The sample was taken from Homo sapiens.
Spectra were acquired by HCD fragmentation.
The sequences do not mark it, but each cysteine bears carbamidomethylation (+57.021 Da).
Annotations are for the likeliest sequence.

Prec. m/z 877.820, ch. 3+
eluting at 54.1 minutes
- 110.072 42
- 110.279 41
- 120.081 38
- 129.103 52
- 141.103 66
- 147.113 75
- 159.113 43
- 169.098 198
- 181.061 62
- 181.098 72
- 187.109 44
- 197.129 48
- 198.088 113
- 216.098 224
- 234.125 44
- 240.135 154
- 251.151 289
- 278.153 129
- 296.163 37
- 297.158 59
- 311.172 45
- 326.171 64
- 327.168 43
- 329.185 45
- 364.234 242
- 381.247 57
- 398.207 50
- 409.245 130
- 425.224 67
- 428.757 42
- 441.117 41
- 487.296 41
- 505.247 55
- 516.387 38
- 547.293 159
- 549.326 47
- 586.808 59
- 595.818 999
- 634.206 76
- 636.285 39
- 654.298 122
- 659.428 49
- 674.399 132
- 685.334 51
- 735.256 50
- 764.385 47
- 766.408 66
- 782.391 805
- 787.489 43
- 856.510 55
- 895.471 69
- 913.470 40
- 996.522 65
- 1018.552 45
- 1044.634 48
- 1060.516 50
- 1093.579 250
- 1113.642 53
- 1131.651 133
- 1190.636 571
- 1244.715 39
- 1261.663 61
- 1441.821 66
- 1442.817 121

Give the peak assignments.
y1 +K at 147.113 | y2 +M at 278.153 | y3 +F at 425.224 | y5 +PY at 685.334 | y6 +P at 782.391 | y7 +L at 895.471 | y8 +T at 996.522 | y9 +P at 1093.579 | y9++ at 547.293 | y10 +P at 1190.636 | y10++ at 595.818 | y11 +A at 1261.663 | b2 +IH at 251.151 | b3 +L at 364.234 | b6 +PVV at 659.428 | b7 +Q at 787.489 | b9++ +SV at 487.296 | b10 +A at 1044.634 | b11 +S at 1131.651 | b15 at 1441.821 | y1-H2O at 129.103 | y10-H2O++ at 586.808 | b8-H2O at 856.510 | b8-H2O++ at 428.757 | b11-H2O at 1113.642 | int PA-CO at 141.103 | int SV-CO at 159.113 | int PA at 169.098 | int SV at 187.109 | int PV at 197.129 | int QS-H2O at 198.088 | int QS at 216.098 | int PAA at 240.135 | int PPT at 296.163 | int PAAA at 311.172 | int ASPA at 327.168 | int PPTL at 409.245 | int PPYF at 505.247 | int PPYFM at 636.285 | imm H at 110.072 | imm F at 120.081

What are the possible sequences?
#1 IHLPVVQSVASPAAAPPTLPPYFMK, confident, 99%